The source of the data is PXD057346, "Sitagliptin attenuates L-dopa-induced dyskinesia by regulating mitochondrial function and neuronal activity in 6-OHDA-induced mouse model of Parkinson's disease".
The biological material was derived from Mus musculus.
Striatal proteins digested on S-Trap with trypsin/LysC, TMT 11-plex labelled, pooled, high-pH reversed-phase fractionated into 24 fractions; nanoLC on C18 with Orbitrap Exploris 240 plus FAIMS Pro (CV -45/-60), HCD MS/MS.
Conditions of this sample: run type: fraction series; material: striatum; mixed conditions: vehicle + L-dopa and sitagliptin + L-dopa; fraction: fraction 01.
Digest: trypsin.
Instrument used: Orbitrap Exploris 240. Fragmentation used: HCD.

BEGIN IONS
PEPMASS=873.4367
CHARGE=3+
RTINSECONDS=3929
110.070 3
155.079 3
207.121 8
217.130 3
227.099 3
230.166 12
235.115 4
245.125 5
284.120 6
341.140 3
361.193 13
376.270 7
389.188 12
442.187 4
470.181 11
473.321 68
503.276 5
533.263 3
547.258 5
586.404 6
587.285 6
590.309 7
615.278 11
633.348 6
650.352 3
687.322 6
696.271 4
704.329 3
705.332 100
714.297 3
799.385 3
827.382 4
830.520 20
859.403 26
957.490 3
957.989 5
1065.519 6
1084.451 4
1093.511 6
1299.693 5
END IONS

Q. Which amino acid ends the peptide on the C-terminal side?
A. K (lysine).

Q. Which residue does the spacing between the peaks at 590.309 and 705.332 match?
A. Measured gap 115.023 versus residue mass 115.027: a match to aspartate (D).

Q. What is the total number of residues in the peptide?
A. Peptide length = 20 residues.

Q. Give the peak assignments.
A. y1 +K(+229.16) 376.27, y2 +P 473.32, y3 +I 586.40, y5 +PF 830.52, y10 1299.69, y10 2+ 650.35, y16 2+ 957.49, b2 +(+229.16)-C(+57.02)L 503.28, b3 +S 590.31, b4 +D 705.33, b6 +PG 859.40, b8 +PH 1093.51, b8 2+ 547.26, b4-H2O 687.32, a8 1065.52, internal PG 155.08, internal PH-CO 207.12, internal PF-CO 217.13, internal PE 227.10, internal PH 235.12, internal PF 245.13, internal EPG 284.12, internal PGEG 341.14, internal PGPH 389.19, internal PGEGE 470.18, internal PGPHPE 615.28, Imm-H 110.07, cleaved tag 230.17, y16 2+ M+1 957.99

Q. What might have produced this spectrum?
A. (+229.16)-C(+57.02)LSDPGPHPEPGEGEPFIPK(+229.16)
Assignment confidence: 0.99

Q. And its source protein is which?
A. Sodium/hydrogen exchanger 1 (Slc9a1, Q61165), residues 799 to 818.

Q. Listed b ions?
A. b2, b3, b4, b6 and b8.